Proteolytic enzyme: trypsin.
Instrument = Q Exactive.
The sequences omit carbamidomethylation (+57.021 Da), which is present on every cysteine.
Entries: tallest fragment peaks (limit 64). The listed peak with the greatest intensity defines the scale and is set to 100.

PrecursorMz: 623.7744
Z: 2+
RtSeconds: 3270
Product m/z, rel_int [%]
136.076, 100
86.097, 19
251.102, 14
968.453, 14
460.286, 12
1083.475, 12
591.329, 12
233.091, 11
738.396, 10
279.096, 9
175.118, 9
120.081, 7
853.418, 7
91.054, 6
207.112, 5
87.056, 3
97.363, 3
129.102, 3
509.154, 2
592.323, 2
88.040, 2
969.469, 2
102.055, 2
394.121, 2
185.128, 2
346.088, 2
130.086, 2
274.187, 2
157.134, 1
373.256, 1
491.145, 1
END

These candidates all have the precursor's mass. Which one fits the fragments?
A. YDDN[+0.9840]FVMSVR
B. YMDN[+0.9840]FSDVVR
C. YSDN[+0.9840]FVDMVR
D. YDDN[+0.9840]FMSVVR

Candidate D, YDDN[+0.9840]FMSVVR.

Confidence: almost certain
Ion assignments: 88.04 immonium D; 120.08 immonium F; 136.08 immonium Y; 175.12 y1; 251.10 a2; 274.19 y2; 279.10 b2; 346.09 int DDN[+0.9840]; 373.26 y3; 394.12 b3; 460.29 y4; 491.15 b4-H2O; 509.15 b4; 591.33 y5; 738.40 y6; 853.42 y7; 968.45 y8; 1083.48 y9